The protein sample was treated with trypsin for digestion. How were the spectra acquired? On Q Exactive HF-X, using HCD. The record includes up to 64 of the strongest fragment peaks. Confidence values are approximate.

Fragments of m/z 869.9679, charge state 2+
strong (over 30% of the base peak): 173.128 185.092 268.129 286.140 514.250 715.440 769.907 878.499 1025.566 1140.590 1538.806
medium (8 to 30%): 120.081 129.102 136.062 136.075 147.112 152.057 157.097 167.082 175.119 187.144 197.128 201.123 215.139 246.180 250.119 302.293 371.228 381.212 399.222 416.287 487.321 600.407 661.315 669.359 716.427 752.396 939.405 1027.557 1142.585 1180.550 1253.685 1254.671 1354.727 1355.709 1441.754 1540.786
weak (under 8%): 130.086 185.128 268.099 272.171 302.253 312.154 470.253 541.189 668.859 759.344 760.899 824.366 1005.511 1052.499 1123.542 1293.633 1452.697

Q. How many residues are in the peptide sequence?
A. Length: 16 residues.

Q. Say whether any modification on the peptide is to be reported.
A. No modifications to list.

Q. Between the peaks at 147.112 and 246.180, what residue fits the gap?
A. The match is valine (V): gap 99.068, residue mass 99.068.

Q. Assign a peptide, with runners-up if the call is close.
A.
1. TVPSTLDFYDIAGLVK | firm

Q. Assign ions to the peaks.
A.
ion	m/z
immonium F	120.081
y1-H2O	129.102
y1-NH3	130.086
immonium Y	136.075
y1	147.112
internal PS-CO	157.097
internal PS-H2O	167.082
a2	173.128
internal PS	185.092
internal IA	185.128
internal TL-CO	187.144
internal VP	197.128
b2	201.123
internal TL	215.139
y2	246.180
internal PST-H2O	268.129
internal PST	286.140
internal PSTL	399.222
y4	416.287
y5	487.321
internal PSTLD	514.250
internal DFYD	541.189
y6	600.407
internal PSTLDF	661.315
y12-H2O++	668.859
y12-NH3++	669.359
y7	715.440
y14-H2O++	760.899
y14++	769.907
y8	878.499
y9	1025.566
y10	1140.590
y11	1253.685
y12	1354.727
y13	1441.754
y14	1538.806

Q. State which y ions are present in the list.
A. y1, y2, y4, y5, y6, y7, y8, y9, y10, y11, y12, y13 and y14.